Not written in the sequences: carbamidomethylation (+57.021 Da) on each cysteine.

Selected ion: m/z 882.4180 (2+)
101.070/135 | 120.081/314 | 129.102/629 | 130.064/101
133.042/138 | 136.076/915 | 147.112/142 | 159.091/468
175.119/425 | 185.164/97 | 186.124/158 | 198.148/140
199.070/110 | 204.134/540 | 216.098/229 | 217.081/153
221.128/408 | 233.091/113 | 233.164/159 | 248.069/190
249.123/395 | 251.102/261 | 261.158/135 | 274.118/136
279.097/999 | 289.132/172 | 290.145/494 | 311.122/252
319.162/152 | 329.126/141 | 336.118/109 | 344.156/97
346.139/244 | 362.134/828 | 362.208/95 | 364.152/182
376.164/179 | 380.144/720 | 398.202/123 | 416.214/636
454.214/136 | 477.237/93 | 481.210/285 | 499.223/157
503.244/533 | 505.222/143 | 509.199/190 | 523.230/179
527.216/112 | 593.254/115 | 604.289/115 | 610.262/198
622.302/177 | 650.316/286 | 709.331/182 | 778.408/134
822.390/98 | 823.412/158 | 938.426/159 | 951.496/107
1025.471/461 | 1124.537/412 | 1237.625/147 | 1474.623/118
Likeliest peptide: YDTFIVSCKFSPDGK
How sure: 99%
Precursor error: -1.2 ppm
Bond coverage: 12 of 14
Ion assignments:
* 120.08 = F immonium
* 129.10 = y1-H2O+
* 133.04 = C(cam) immonium
* 136.08 = Y immonium
* 147.11 = y1+
* 186.12 = y2-H2O+
* 199.07 = internal-DT-H2O
* 204.13 = y2+
* 217.08 = internal-DT
* 221.13 = internal-TF-CO
* 233.16 = internal-FI-CO
* 248.07 = internal-SC
* 249.12 = internal-TF
* 251.10 = a2+
* 261.16 = internal-FI
* 279.10 = b2+
* 289.13 = internal-CK
* 319.16 = y3+
* 346.14 = internal-DTF-H2O
* 362.13 = b3-H2O+
* 362.21 = internal-TFI
* 364.15 = internal-DTF
* 376.16 = internal-SCK
* 380.14 = b3+
* 398.20 = y4-H2O+
* 416.21 = y4+
* 477.24 = internal-DTFI
* 503.24 = y5+
* 509.20 = b4-H2O+
* 523.23 = internal-SCKF
* 527.22 = b4+
* 622.30 = b10-H2O++
* 650.32 = y6+
* 778.41 = y7+
* 1025.47 = y9+
* 1124.54 = y10+
* 1237.63 = y11+

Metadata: Sample details: run type: standard. These are HCD spectra. These are synthetic peptides, not a digest.